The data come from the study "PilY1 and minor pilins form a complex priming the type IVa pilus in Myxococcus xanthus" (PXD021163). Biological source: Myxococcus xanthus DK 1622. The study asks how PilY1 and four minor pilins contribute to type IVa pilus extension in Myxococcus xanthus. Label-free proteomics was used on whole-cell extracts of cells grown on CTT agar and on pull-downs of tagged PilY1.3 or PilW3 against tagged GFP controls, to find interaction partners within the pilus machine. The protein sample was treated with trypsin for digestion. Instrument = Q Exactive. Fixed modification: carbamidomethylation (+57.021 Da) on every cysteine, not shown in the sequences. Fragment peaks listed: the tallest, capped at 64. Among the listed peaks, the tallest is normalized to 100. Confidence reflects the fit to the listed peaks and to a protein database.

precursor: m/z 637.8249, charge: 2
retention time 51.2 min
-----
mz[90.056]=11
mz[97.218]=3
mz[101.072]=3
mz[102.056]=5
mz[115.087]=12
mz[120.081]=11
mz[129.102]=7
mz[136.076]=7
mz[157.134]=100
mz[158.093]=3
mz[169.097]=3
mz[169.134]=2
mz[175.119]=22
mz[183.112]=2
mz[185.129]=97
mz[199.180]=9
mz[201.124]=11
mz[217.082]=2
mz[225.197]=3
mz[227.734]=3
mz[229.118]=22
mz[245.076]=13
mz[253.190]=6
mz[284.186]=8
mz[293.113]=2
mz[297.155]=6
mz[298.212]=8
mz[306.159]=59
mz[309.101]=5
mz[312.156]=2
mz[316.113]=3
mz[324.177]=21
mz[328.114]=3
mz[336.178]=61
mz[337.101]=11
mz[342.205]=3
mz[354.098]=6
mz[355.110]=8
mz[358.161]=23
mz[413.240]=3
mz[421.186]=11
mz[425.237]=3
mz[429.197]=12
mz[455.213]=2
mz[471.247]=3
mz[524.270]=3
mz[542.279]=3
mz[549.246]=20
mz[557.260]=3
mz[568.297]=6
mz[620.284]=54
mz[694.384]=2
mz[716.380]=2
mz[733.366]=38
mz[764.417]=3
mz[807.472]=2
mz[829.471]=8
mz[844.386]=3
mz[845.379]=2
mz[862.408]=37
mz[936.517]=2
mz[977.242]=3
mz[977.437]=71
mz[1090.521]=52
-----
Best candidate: ALLDELAQDMR
Conf.: 99%
Modifications: none
Elemental formula: C53H91N15O19S
Calculated monoisotopic mass: 1273.6336 Da
Share of listed intensity explained: 73%
Backbone bonds with an ion: 9 of 10
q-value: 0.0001
Measured neutral mass: 1273.635 Da
Stretches of unproven order: A1-L2
Interpreted peaks: 175.119 (y1); 306.159 (y2); 421.186 (y3); 549.246 (y4); 620.284 (y5); 733.366 (y6); 862.408 (y7); 977.437 (y8); 1090.521 (y9); 185.129 (b2); 298.212 (b3); 413.240 (b4); 542.279 (b5); 158.093 (y1-NH3); 845.379 (y7-NH3); 524.270 (b5-H2O); 157.134 (a2); 201.124 (int. LD-CO); 217.082 (int. DE-CO); 229.118 (int. LD); 245.076 (int. DE); 342.205 (int. LLD); 358.161 (int. LDE); 429.197 (int. DELA); 471.247 (int. LLDE); 101.072 (immonium Q); 102.056 (immonium E)